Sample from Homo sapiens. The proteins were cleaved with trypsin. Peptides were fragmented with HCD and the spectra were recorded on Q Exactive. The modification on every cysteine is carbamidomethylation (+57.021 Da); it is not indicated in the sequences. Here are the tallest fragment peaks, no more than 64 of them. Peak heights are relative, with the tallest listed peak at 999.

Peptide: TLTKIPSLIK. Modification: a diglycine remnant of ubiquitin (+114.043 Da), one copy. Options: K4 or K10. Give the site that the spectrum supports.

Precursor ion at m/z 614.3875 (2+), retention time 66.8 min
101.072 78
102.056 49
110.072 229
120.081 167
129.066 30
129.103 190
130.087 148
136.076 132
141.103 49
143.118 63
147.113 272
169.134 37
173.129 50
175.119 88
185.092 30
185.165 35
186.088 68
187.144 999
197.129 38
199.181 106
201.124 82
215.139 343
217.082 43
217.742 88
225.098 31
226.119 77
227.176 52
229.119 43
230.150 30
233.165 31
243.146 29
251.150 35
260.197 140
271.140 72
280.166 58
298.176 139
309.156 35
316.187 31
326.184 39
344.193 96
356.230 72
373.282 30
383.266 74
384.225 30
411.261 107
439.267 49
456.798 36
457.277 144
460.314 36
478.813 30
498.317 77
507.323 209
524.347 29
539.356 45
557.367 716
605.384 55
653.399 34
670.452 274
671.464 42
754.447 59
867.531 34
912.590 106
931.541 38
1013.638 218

y(1)+ at 147.113, y(2)+ at 260.197 and y(6)+ at 670.452: consistent with K4, not with K10. Site = K4; peptide = TLTK(gg)IPSLIK.

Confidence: firm
Peak annotations: y(1)-H2O+ 129.10, y(1)-NH3+ 130.09, y(1)+ 147.11, int. SL-CO 173.13, int. PS 185.09, a(2)+ 187.14, b(2)-H2O+ 197.13, int. LI-CO 199.18, int. SL 201.12, b(2)+ 215.14, int. LI 227.18, y(2)+ 260.20, b(3)-H2O+ 298.18, b(3)+ 316.19, int. TK(gg)-H2O 326.18, int. TK(gg) 344.19, int. K(gg)I 356.23, y(3)+ 373.28, int. IPSL 411.26, int. LTK(gg)-H2O 439.27, y(7)++ 456.80, int. LTK(gg) 457.28, y(4)+ 460.31, y(8)-H2O++ 498.32, y(8)++ 507.32, y(5)-H2O+ 539.36, y(5)+ 557.37, precursor-H2O++ 605.38, b(5)-H2O+ 653.40, y(6)+ 670.45, y(7)+ 912.59, y(8)+ 1013.64